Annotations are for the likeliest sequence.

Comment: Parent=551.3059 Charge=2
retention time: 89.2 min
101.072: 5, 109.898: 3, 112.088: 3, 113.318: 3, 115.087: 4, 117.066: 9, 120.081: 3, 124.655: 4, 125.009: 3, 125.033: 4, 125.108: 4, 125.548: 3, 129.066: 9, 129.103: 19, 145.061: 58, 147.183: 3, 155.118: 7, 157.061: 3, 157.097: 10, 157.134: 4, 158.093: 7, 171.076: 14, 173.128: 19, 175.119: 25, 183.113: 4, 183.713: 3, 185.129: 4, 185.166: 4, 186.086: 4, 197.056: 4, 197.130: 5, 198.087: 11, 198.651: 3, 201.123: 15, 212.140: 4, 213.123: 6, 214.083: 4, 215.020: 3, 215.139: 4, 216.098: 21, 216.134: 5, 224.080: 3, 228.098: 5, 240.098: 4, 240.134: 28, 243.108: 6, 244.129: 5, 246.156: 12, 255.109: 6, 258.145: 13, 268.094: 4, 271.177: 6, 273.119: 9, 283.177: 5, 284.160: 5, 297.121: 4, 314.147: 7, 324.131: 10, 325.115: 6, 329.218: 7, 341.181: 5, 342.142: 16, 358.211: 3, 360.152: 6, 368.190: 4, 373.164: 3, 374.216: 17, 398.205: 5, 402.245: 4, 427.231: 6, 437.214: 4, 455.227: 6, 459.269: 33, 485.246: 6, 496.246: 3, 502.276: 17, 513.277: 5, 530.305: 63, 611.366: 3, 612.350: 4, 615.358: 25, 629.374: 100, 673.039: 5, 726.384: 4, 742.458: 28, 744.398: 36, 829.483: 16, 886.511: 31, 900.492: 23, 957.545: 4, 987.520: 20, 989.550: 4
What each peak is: y6+ at 629.374 | y5+ at 530.305 | b2+ at 145.061 | y4+ at 459.269 | y9+ at 886.511 | y7+ at 742.458 | y1+ at 175.119 | b3+ at 216.098 | b5-H2O+ at 342.142 | y8+ at 829.483 | b3-H2O+ at 198.087 | a2+ at 117.066 | b4+ at 273.119 | GA internal at 129.066 | y1-NH3+ at 158.093 | b6-H2O+ at 455.227 | AGN internal at 243.108 | y2-NH3+ at 271.177 | b5+ at 360.152 | b4-H2O+ at 255.109 | y5-NH3+ at 513.277 | GA-CO internal at 101.072 | y3+ at 402.245 | y10+ at 957.545 | y6-NH3+ at 612.350 | GAG internal at 186.086 | imm(R-NH3) at 112.088
Sequence: SGAGSIVAGNLR [99%]
Modifications: none
Elemental formula: C45H80N16O16
Mass error: +3.1 ppm
Matched intensity: 50%
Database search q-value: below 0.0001
Source protein: Fimbrial protein (L490_5450, A0ABR4RJ38)
Residues: 164-175
Taxon: Bordetella bronchiseptica
Probably mixed in: LSGVELQGAAR (2+), giving b2+ at 201.123 | y2+ at 246.156 | b3+ at 258.145 | y4+ at 374.216 | y5+ at 502.276 | y6+ at 615.358 | y7+ at 744.398 | y9+ at 900.492 | y10+ at 987.520

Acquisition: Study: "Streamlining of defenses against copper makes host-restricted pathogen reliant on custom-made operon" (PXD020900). Derived from Bordetella bronchiseptica. The sample: material: cells; medium: Stainer-Scholte medium. The sample was digested using trypsin. Tandem mass spectra were obtained on Q Exactive.